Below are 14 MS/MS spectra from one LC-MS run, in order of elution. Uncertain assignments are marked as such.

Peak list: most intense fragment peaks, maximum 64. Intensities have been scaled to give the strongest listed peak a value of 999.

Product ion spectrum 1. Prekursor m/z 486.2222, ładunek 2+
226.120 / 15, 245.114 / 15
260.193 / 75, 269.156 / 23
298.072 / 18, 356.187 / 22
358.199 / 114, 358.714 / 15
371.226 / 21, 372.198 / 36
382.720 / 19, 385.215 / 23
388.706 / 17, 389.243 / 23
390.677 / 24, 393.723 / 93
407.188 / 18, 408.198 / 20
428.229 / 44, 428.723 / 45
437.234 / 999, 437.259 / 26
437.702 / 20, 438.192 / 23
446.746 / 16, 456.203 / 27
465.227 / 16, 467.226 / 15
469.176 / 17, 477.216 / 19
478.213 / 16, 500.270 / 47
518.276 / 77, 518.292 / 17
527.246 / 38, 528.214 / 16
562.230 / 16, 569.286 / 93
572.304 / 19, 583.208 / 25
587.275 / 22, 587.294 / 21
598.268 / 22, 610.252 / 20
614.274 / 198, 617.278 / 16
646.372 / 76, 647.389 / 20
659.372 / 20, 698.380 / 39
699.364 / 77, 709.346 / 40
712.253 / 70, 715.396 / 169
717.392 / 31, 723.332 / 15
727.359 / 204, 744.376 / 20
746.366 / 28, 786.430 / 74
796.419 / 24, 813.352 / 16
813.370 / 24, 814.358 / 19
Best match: SAS(ph)KEELK [very high, 99%]
Modified residues: phosphorylation on S3
Peak assignments: 260.193: y(2) | 356.187: b(4)-H3PO4 | 358.199: y(6)-H3PO4++ | 371.226: y(3)-H2O | 389.243: y(3) | 393.723: y(7)-H3PO4++ | 407.188: y(6)++ | 437.234: precursor-H3PO4++ | 477.216: precursor-H2O++ | 500.270: y(4)-H2O | 518.276: y(4) | 583.208: b(5) | 614.274: b(6)-H3PO4 | 646.372: y(5) | 712.253: b(6) | 715.396: y(6)-H3PO4 | 727.359: b(7)-H3PO4 | 786.430: y(7)-H3PO4 | 813.370: y(6)

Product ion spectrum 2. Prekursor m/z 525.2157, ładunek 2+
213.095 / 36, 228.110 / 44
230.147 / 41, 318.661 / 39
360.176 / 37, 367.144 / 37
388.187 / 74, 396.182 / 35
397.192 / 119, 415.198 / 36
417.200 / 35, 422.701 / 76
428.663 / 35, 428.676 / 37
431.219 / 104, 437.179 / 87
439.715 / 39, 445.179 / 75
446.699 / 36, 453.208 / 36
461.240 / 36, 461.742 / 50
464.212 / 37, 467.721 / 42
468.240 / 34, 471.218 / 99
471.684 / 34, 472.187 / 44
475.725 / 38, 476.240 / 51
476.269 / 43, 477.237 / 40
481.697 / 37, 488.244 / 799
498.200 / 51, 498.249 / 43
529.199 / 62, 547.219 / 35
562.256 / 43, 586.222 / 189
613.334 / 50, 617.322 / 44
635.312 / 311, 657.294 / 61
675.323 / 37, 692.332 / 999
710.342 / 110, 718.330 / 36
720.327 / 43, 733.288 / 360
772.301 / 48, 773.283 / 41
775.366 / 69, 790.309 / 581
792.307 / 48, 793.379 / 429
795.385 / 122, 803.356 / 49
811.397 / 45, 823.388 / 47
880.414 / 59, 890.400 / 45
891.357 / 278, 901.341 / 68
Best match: ASTGFGSNT(ph)K [low, 55%]; alternatively ASTGFGS(ph)NTK [low, 40%]
From protein: Claudin-18 (CLDN18, P56856) | Position in protein: 227-236 | Organism: Homo sapiens
Peak assignments, taking the likeliest candidate: 230.147: y(2)-H3PO4 | 367.144: y(6)++ | 397.192: y(8)-H3PO4++ | 431.219: y(4)-H3PO4 | 437.179: y(8)-H2O++ | 464.212: b(5) | 488.244: y(5)-H3PO4 | 529.199: y(4) | 586.222: y(5) | 635.312: y(6)-H3PO4 | 692.332: y(7)-H3PO4 | 733.288: y(6) | 772.301: y(7)-H2O | 773.283: y(7)-NH3 | 790.309: y(7) | 793.379: y(8)-H3PO4 | 880.414: y(9)-H3PO4 | 891.357: y(8)

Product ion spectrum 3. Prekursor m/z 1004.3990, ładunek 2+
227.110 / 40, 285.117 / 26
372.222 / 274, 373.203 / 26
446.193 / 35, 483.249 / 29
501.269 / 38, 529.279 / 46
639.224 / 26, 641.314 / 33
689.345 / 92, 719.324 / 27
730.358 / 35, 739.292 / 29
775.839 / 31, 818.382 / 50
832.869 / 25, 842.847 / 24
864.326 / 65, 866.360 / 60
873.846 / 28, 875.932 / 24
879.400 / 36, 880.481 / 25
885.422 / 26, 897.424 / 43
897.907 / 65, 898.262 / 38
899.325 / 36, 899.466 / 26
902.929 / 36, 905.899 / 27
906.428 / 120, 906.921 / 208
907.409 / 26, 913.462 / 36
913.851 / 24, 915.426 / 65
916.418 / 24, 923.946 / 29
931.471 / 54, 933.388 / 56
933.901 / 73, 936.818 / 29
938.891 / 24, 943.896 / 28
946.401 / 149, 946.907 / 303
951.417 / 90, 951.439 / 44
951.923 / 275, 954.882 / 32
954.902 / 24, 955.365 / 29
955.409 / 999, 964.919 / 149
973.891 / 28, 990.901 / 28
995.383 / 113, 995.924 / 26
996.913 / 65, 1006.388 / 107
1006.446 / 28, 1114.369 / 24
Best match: S(ph)RPTSEGS(ph)DIESTEPQK [low, 55%]; alternatively S(ph)RPTS(ph)EGSDIESTEPQK [very low, 15%]; alternatively SRPTS(ph)EGS(ph)DIESTEPQK [very low, 5%]
Peak assignments, taking the likeliest candidate: 372.222: y(3) | 483.249: y(4)-H2O | 501.269: y(4) | 689.345: y(6) | 818.382: y(7) | 842.847: y(15)++ | 864.326: b(8)-H3PO4 | 913.462: y(8)-H2O | 931.471: y(8) | 955.409: precursor-H3PO4++ | 995.383: precursor-H2O++

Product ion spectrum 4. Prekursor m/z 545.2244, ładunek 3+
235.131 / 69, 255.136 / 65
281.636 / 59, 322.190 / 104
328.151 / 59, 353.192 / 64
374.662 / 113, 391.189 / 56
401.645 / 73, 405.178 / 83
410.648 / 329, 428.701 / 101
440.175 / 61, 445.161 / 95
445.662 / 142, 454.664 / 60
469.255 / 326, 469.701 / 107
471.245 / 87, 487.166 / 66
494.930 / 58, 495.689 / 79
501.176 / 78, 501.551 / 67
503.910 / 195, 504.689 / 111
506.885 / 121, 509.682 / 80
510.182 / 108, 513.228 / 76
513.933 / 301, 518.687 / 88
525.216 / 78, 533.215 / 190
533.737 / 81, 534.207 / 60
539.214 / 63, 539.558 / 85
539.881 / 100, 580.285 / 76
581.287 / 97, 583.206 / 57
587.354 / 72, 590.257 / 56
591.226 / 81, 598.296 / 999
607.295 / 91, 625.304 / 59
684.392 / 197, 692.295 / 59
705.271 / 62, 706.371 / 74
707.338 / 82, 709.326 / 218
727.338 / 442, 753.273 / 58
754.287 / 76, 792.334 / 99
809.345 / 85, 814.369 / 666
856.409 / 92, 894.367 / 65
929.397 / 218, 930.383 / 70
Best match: KSHS(ph)ANDSEEFFR [moderate, 80%]; alternatively KS(ph)HSANDSEEFFR [very low, 15%]
From protein: Uncharacterized protein KIAA0930 (KIAA0930, Q6ICG6) | Position in protein: 321-333 | Organism: Homo sapiens
Peak assignments, taking the likeliest candidate: 235.131: y(3)++ | 322.190: y(2) | 353.192: b(3) | 401.645: b(7)-H2O++ | 405.178: b(8)-H3PO4++ | 410.648: b(7)++ | 445.161: b(8)-H2O++ | 469.255: y(3) | 469.701: b(9)-H3PO4++ | 509.682: b(9)-H2O++ | 510.182: b(9)-NH3++ | 518.687: b(9)++ | 539.214: precursor-H2O+++ | 580.285: y(4)-H2O | 583.206: b(10)++ | 591.226: b(5) | 598.296: y(4) | 607.295: b(6)-H3PO4 | 705.271: b(6) | 709.326: y(5)-H2O | 727.338: y(5) | 809.345: b(8)-H3PO4 | 814.369: y(6) | 929.397: y(7)

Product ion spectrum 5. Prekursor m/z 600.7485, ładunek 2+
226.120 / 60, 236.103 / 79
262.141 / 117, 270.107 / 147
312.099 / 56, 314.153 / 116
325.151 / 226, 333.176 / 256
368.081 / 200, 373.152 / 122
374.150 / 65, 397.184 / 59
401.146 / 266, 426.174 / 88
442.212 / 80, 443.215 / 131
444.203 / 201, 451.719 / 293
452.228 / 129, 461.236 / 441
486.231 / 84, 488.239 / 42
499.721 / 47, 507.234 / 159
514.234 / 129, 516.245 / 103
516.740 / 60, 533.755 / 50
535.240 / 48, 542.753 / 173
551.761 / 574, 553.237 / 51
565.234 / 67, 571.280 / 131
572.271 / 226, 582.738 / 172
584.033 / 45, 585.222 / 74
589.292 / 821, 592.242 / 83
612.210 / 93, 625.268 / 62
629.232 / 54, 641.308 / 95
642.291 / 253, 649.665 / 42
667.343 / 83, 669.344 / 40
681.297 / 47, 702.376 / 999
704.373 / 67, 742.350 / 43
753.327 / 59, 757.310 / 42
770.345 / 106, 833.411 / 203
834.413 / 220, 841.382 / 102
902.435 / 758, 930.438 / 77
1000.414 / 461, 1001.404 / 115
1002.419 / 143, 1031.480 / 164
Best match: AES(ph)MLQQADK [very high, 99%]
Modified residues: phosphorylation on S3 | From protein: Plastin-3 (PLS3, P13797) | Position in protein: 337-346 | Organism: Homo sapiens
Peak assignments: 262.141: y(2) | 270.107: b(3)-H3PO4 | 333.176: y(3) | 368.081: b(3) | 401.146: b(4)-H3PO4 | 444.203: y(4)-NH3 | 451.719: y(8)-H3PO4++ | 461.236: y(4) | 514.234: b(5)-H3PO4 | 516.245: y(9)-H3PO4++ | 551.761: precursor-H3PO4++ | 565.234: y(9)++ | 571.280: y(5)-H2O | 572.271: y(5)-NH3 | 589.292: y(5) | 592.242: precursor-NH3++ | 612.210: b(5) | 642.291: b(6)-H3PO4 | 702.376: y(6) | 770.345: b(7)-H3PO4 | 833.411: y(7) | 841.382: b(8)-H3PO4 | 902.435: y(8)-H3PO4 | 1000.414: y(8) | 1031.480: y(9)-H3PO4

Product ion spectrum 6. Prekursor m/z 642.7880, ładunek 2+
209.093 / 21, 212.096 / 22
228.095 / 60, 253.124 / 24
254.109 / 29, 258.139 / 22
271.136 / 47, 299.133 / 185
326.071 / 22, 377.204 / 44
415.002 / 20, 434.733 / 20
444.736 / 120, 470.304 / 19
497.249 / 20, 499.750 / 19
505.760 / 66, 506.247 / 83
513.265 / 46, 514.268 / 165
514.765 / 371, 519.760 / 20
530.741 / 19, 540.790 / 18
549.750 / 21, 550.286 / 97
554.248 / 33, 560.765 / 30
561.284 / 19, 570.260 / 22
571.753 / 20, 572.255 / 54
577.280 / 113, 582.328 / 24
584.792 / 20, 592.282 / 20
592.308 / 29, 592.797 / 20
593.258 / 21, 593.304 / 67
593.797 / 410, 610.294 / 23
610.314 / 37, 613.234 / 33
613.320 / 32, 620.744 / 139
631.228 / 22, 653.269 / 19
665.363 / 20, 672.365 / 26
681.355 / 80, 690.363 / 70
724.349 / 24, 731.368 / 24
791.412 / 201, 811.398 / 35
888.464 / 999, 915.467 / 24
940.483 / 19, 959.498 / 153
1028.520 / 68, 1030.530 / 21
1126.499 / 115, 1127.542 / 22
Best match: SAS(ph)APTLAETEK [very high, 99%]
Modified residues: phosphorylation on S3 | From protein: Isoform 2 of Liprin-beta-1 (PPFIBP1, Q86W92-2) | Position in protein: 532-543 | Organism: Homo sapiens
Peak assignments: 228.095: b(3)-H3PO4 | 299.133: b(4)-H3PO4 | 326.071: b(3) | 377.204: y(3) | 444.736: y(8)++ | 506.247: y(4) | 514.765: y(10)-H3PO4++ | 550.286: y(11)-H3PO4++ | 577.280: y(5) | 593.797: precursor-H3PO4++ | 610.314: b(7)-H3PO4 | 613.320: PTLAET internal | 681.355: b(8)-H3PO4 | 690.363: y(6) | 791.412: y(7) | 888.464: y(8) | 959.498: y(9) | 1028.520: y(10)-H3PO4 | 1126.499: y(10)

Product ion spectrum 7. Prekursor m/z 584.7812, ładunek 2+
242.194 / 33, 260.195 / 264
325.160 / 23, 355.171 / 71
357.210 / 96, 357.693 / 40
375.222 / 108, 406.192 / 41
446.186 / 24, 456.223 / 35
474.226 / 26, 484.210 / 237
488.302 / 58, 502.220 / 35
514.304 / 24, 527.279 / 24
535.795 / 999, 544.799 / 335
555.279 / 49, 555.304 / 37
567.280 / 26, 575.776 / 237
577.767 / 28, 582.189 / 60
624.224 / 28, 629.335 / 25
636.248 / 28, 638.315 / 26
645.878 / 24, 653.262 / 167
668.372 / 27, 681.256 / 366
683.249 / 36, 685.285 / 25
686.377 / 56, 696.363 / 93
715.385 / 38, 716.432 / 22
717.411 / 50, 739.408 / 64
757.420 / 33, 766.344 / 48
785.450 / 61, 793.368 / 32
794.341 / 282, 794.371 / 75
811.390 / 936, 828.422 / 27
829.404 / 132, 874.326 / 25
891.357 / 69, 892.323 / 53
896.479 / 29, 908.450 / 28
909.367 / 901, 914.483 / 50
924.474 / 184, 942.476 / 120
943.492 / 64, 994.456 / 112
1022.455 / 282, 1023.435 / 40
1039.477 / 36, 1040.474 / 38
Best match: RES(ph)EVLDLK [very high, 99%]
Modified residues: phosphorylation on S3 | From protein: Pericentrin (PCNT, O95613) | Position in protein: 1651-1659 | Organism: Homo sapiens
Peak assignments: 260.195: y(2) | 355.171: b(3)-H3PO4 | 357.210: y(3)-H2O | 375.222: y(3) | 446.186: b(7)-H2O++ | 484.210: b(4)-H3PO4 | 488.302: y(4) | 535.795: precursor-H3PO4++ | 575.776: precursor-H2O++ | 582.189: b(4) | 653.262: a(5) | 681.256: b(5) | 696.363: b(6)-H3PO4 | 766.344: a(6) | 794.341: b(6) | 811.390: b(7)-H3PO4 | 891.357: b(7)-H2O | 909.367: b(7) | 914.483: y(8)-H3PO4 | 924.474: b(8)-H3PO4 | 994.456: a(8) | 1022.455: b(8)

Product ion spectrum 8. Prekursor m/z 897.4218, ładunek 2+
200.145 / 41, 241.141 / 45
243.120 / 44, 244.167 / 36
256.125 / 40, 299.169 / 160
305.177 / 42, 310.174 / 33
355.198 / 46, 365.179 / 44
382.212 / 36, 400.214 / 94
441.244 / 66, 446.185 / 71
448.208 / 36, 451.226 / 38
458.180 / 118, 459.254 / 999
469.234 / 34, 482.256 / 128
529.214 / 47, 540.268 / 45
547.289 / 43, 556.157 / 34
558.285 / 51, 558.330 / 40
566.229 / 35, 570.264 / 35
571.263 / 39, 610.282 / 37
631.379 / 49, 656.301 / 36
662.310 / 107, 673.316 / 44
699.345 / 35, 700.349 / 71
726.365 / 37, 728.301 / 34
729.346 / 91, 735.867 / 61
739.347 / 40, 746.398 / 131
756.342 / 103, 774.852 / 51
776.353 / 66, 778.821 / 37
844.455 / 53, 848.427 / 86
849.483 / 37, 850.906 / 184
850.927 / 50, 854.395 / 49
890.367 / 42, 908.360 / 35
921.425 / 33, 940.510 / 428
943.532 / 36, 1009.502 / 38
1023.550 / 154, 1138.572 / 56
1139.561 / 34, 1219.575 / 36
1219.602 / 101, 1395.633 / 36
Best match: NLATSADT(ph)PPSTVPGTGK [very high, 99%]
Modified residues: phosphorylation on T8 | From protein: Serine/threonine-protein kinase SMG1 (SMG1, Q96Q15) | Position in protein: 3566-3583 | Organism: Homo sapiens
Peak assignments: 256.125: PGT internal | 299.169: b(3) | 305.177: y(3) | 355.198: TVPG internal | 382.212: b(4)-H2O | 400.214: b(4) | 441.244: y(5)-H2O | 459.254: y(5) | 469.234: b(5)-H2O | 482.256: PPSTV internal | 540.268: b(6)-H2O | 558.285: b(6) | 558.330: y(6) | 656.301: b(7)-NH3 | 673.316: b(7) | 699.345: y(15)-H3PO4++ | 746.398: y(8) | 756.342: b(8)-H3PO4 | 774.852: y(16)-H2O++ | 848.427: precursor-H3PO4++ | 940.510: y(10) | 1023.550: y(11)-H3PO4 | 1138.572: y(12)-H3PO4

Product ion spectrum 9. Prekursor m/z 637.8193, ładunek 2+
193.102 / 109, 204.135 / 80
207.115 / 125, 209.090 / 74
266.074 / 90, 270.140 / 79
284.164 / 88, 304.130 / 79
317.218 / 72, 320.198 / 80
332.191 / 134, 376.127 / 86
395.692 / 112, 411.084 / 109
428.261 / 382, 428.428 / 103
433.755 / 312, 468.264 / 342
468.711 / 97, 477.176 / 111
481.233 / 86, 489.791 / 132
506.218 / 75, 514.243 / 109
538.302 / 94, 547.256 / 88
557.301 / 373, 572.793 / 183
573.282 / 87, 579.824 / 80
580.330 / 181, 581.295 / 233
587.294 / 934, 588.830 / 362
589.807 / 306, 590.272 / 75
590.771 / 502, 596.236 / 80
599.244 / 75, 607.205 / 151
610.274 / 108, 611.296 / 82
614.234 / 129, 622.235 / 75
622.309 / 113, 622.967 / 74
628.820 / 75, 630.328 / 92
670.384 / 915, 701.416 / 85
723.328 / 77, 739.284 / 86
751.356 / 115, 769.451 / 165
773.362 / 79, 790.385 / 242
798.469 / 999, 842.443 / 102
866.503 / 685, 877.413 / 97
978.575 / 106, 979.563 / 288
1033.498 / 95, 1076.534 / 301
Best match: TPPT(ph)PPSSIVAK [high, 90%]
Modified residues: phosphorylation on T4 | From protein: PHD finger protein 12 (PHF12, Q96QT6) | Position in protein: 877-888 | Organism: Homo sapiens
Peak assignments: 317.218: y(3) | 376.127: PPT(ph) internal | 477.176: b(4) | 481.233: y(9)-H2O++ | 489.791: y(10)-H3PO4++ | 538.302: y(11)-H3PO4++ | 587.294: y(11)++ | 588.830: precursor-H3PO4++ | 628.820: precursor-H2O++ | 701.416: y(7) | 798.469: y(8) | 1076.534: y(10)

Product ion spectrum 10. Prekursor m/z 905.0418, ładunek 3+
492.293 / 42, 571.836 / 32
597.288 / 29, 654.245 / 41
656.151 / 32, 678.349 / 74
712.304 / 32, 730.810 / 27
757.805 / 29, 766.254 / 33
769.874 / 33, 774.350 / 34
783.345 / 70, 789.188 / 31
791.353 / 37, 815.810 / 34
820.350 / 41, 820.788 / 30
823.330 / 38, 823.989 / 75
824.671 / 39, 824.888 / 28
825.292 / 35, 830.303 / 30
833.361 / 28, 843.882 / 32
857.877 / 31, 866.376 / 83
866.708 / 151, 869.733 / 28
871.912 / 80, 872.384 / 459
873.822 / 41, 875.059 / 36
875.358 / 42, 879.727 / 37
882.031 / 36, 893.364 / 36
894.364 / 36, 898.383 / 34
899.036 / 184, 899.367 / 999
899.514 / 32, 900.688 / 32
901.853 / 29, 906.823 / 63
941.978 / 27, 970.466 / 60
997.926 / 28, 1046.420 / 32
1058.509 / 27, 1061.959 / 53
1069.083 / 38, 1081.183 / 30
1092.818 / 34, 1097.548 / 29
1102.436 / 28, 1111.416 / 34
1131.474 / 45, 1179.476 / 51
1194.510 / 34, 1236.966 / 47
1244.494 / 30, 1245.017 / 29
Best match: QVQHEES(ph)TEGEADHSGYAGELGFR [low, 55%]; alternatively QVQHEESTEGEADHS(ph)GYAGELGFR [very low, 25%]; alternatively QVQHEEST(ph)EGEADHSGYAGELGFR [very low, 5%]
From protein: Ubiquitin recognition factor in ER-associated degradation protein 1 (UFD1, Q92890) | Position in protein: 203-226 | Organism: Homo sapiens
Peak assignments, taking the likeliest candidate: 492.293: y(4) | 597.288: y(11)++ | 678.349: y(6) | 774.350: y(15)-H2O++ | 783.345: y(15)++ | 820.350: b(7)-H3PO4 | 820.788: b(14)-NH3++ | 872.384: precursor-H3PO4+++ | 898.383: y(17)++ | 899.036: precursor-H2O+++ | 899.367: precursor-NH3+++ | 997.926: b(19)-H3PO4++ | 1046.420: y(19)++ | 1061.959: y(20)-H3PO4++ | 1102.436: b(20)-H2O++ | 1111.416: b(20)++ | 1179.476: y(21)++ | 1194.510: y(22)-H3PO4++

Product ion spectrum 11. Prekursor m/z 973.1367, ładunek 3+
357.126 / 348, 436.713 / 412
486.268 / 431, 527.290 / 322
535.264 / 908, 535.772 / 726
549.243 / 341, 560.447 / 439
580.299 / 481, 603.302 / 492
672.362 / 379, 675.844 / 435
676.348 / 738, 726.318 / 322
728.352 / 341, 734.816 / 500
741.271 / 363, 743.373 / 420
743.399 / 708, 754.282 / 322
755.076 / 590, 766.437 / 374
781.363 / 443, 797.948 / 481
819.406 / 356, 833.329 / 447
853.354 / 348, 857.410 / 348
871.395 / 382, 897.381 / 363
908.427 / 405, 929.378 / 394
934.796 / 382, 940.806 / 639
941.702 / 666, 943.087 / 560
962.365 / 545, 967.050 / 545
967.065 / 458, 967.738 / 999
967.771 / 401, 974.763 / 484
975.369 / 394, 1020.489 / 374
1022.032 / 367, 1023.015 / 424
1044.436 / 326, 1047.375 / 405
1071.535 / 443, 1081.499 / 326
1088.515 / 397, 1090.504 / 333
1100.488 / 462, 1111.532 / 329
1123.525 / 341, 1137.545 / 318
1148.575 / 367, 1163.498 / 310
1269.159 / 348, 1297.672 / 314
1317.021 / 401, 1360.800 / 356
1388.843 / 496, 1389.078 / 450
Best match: TAPTSTIAPGVVM(ox)ASS(ph)PALPTQPAEEAAR [very low, 35%]; alternatively TAPTSTIAPGVVM(ox)AS(ph)SPALPTQPAEEAAR [very low, 20%]
Peak assignments, taking the likeliest candidate: 535.264: y(10)++ | 672.362: b(7) | 675.844: y(13)++ | 743.373: y(7) | 743.399: b(8) | 1123.525: y(22)++

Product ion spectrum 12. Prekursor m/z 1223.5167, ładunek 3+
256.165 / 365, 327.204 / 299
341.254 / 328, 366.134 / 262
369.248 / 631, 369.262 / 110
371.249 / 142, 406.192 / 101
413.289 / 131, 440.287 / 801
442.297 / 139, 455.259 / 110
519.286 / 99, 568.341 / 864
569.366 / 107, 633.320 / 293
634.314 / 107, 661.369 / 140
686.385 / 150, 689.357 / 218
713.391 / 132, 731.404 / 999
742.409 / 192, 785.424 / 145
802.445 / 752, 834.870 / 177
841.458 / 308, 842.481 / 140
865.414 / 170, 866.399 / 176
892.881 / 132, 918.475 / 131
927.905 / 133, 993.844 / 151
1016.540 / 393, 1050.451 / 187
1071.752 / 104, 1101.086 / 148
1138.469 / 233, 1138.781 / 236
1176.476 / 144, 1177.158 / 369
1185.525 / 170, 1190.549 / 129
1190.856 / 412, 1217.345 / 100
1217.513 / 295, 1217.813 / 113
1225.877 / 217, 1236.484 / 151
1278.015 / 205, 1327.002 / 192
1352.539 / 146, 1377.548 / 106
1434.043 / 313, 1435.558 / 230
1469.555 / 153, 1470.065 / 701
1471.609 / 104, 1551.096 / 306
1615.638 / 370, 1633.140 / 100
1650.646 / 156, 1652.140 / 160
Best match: AALLAQYADVT(ph)DEEDEADEKDDSGATTMNIGSDK [low, 50%]; alternatively AALLAQYADVTDEEDEADEKDDS(ph)GATTMNIGSDK [very low, 25%]; alternatively AALLAQYADVTDEEDEADEKDDSGAT(ph)TMNIGSDK [very low, 10%]
From protein: Coiled-coil domain-containing protein 43 (CCDC43, Q96MW1) | Position in protein: 129-162 | Organism: Homo sapiens
Peak assignments, taking the likeliest candidate: 256.165: b(3) | 341.254: a(4) | 369.248: b(4) | 406.192: y(4) | 440.287: b(5) | 568.341: b(6) | 633.320: y(6) | 713.391: b(7)-H2O | 731.404: b(7) | 785.424: b(8)-NH3 | 802.445: b(8) | 834.870: y(16)++ | 865.414: y(8) | 927.905: y(18)++ | 1016.540: b(10) | 1190.856: precursor-H3PO4+++ | 1217.513: precursor-H2O+++ | 1236.484: y(23)++ | 1278.015: y(24)-H3PO4++ | 1327.002: y(24)++ | 1434.043: y(26)++ | 1469.555: y(27)++ | 1551.096: y(28)++ | 1650.646: y(30)++

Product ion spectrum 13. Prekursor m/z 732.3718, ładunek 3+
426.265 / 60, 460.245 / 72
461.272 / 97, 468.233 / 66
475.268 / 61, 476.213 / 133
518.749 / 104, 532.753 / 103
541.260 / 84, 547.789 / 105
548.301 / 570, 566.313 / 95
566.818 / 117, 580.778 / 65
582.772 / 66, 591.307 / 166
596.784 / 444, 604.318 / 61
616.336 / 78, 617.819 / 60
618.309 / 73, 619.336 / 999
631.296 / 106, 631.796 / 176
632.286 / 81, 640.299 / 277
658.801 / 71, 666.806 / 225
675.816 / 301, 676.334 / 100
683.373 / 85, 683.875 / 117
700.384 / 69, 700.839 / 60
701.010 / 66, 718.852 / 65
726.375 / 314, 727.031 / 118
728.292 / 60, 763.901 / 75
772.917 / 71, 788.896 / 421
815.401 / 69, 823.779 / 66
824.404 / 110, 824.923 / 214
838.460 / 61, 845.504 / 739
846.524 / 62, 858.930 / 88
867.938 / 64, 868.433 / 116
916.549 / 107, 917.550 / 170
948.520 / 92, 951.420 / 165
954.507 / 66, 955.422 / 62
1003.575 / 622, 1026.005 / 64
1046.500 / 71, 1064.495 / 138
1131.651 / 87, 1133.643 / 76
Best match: KKS(ph)IDPDSIQSALLASGLGSK [moderate, 80%]; alternatively KKSIDPDS(ph)IQSALLASGLGSK [very low, 10%]
From protein: Protein strawberry notch homolog 1 (SBNO1, A3KN83) | Position in protein: 792-812 | Organism: Homo sapiens
Peak assignments, taking the likeliest candidate: 461.272: y(5) | 476.213: b(8)++ | 532.753: b(9)++ | 541.260: PDSIQ internal | 547.789: b(10)-H3PO4++ | 548.301: y(6) | 566.313: y(12)++ | 566.818: y(12)++ isotope | 591.307: b(11)-H3PO4++ | 596.784: b(10)++ | 619.336: y(7) | 631.296: b(11)-H2O++ | 631.796: b(11)-NH3++ | 640.299: b(11)++ | 666.806: b(12)-H2O++ | 675.816: b(12)++ | 683.373: b(13)-H3PO4++ | 683.875: b(13)-H3PO4++ isotope | 726.375: precursor-H2O+++ | 763.901: y(16)-NH3++ | 788.896: b(14)++ | 815.401: b(15)-H2O++ | 845.504: y(9) | 858.930: b(16)-H2O++ | 867.938: b(16)++ | 868.433: b(16)++ isotope | 916.549: y(10) | 951.420: b(8) | 1003.575: y(11) | 1046.500: b(9)-H2O | 1064.495: b(9) | 1131.651: y(12)

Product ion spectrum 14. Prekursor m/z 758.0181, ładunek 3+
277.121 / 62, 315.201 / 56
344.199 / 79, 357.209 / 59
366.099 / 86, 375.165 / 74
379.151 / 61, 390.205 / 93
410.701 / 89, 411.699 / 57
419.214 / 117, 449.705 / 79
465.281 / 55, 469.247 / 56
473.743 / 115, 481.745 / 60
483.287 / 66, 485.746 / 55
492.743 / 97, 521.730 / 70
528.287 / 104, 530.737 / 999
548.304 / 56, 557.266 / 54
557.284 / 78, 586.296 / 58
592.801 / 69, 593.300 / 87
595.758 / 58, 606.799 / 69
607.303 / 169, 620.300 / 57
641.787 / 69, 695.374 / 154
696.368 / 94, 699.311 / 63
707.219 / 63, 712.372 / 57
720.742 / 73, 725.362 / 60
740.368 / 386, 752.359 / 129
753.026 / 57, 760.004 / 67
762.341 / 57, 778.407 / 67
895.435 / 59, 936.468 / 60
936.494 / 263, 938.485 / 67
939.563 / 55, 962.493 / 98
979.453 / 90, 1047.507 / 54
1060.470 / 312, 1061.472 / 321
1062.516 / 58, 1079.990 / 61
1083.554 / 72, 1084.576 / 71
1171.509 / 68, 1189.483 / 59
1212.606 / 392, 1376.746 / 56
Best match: LDHINFPVFEPST(ph)PDPAPAK [high, 90%]; alternatively LDHINFPVFEPS(ph)TPDPAPAK [very low, 10%]
Modified residues: phosphorylation on T13 | From protein: Nonsense-mediated mRNA decay factor SMG8 (SMG8, Q8ND04) | Position in protein: 645-664 | Organism: Homo sapiens
Peak assignments, taking the likeliest candidate: 315.201: y(3) | 410.701: b(7)-NH3++ | 419.214: b(7)++ | 481.745: y(10)-H3PO4++ | 483.287: y(5) | 521.730: y(10)-H2O++ | 530.737: y(10)++ | 593.300: b(5) | 606.799: b(10)++ | 695.374: y(7) | 712.372: a(6) | 725.362: precursor-H3PO4+++ | 740.368: b(6) | 752.359: precursor-NH3+++ | 778.407: y(8)-H3PO4 | 936.494: b(8) | 962.493: y(10)-H3PO4 | 979.453: b(17)++ | 1060.470: y(10) | 1061.472: y(10) isotope | 1079.990: y(19)++ | 1083.554: b(9) | 1171.509: y(11)-H2O | 1212.606: b(10)

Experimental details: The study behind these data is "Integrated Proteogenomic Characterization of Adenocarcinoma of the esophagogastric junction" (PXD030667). Species of origin: Homo sapiens. Proteolytic enzyme: trypsin. Acquisition instrument: autoflex.